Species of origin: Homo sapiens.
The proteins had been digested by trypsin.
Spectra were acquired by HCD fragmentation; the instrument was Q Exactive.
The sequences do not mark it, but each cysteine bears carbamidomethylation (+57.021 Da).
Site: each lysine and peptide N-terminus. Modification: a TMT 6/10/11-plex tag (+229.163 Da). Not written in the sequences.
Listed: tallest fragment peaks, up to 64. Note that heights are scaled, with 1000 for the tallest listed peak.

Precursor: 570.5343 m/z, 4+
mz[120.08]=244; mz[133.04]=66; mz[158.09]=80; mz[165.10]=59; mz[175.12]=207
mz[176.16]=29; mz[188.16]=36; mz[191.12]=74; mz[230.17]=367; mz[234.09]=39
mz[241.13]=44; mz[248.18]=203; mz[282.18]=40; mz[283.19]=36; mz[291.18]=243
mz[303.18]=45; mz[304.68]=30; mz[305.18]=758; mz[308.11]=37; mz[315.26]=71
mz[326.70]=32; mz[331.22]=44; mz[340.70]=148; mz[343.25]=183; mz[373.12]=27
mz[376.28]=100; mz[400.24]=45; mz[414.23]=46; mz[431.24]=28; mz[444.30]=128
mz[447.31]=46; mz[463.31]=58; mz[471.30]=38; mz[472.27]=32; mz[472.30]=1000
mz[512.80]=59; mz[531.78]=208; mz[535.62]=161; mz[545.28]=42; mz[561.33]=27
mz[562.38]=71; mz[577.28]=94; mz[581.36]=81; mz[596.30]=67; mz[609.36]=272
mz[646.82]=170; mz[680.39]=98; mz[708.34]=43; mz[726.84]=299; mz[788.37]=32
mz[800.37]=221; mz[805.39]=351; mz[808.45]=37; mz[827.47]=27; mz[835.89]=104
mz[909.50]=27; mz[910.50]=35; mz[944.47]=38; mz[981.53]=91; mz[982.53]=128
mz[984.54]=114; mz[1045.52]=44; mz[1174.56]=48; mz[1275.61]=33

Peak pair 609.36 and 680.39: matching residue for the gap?
A gap of 71.03 fits alanine (A), residue mass 71.04.

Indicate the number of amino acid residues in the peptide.
Length: 17 residues.

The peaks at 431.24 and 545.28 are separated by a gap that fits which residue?
A gap of 114.04 fits asparagine (N), residue mass 114.04.

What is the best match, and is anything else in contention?
LEHAFCTETRPYNQGAR (confident, 99%)

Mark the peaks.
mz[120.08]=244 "immonium F"; mz[133.04]=66 "immonium C(cam)"; mz[158.09]=80 "y1-NH3"; mz[165.10]=59 "unknown"; mz[175.12]=207 "y1"
mz[176.16]=29 "unknown"; mz[188.16]=36 "unknown"; mz[191.12]=74 "unknown"; mz[230.17]=367 "whole tag"; mz[234.09]=39 "unknown"
mz[241.13]=44 "unknown"; mz[248.18]=203 "unknown"; mz[282.18]=40 "unknown"; mz[283.19]=36 "unknown"; mz[291.18]=243 "unknown"
mz[303.18]=45 "y3"; mz[304.68]=30 "unknown"; mz[305.18]=758 "b3++"; mz[308.11]=37 "internal FC"; mz[315.26]=71 "a1"
mz[326.70]=32 "unknown"; mz[331.22]=44 "unknown"; mz[340.70]=148 "b4++"; mz[343.25]=183 "b1"; mz[373.12]=27 "unknown"
mz[376.28]=100 "unknown"; mz[400.24]=45 "unknown"; mz[414.23]=46 "b5++"; mz[431.24]=28 "y4"; mz[444.30]=128 "a2"
mz[447.31]=46 "unknown"; mz[463.31]=58 "unknown"; mz[471.30]=38 "unknown"; mz[472.27]=32 "unknown"; mz[472.30]=1000 "b2"
mz[512.80]=59 "unknown"; mz[531.78]=208 "y9++"; mz[535.62]=161 "unknown"; mz[545.28]=42 "y5"; mz[561.33]=27 "unknown"
mz[562.38]=71 "unknown"; mz[577.28]=94 "unknown"; mz[581.36]=81 "a3"; mz[596.30]=67 "y10++"; mz[609.36]=272 "b3"
mz[646.82]=170 "y11++"; mz[680.39]=98 "b4"; mz[708.34]=43 "y6"; mz[726.84]=299 "y12++"; mz[788.37]=32 "y7-NH3"
mz[800.37]=221 "y13++"; mz[805.39]=351 "y7"; mz[808.45]=37 "unknown"; mz[827.47]=27 "b5"; mz[835.89]=104 "y14++"
mz[909.50]=27 "unknown"; mz[910.50]=35 "unknown"; mz[944.47]=38 "y8-NH3"; mz[981.53]=91 "unknown"; mz[982.53]=128 "unknown"
mz[984.54]=114 "unknown"; mz[1045.52]=44 "y9-NH3"; mz[1174.56]=48 "y10-NH3"; mz[1275.61]=33 "y11-NH3"

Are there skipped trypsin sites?
Count: 0.

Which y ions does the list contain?
y1, y3, y4, y5, y6, y7, y9, y10, y11, y12, y13 and y14.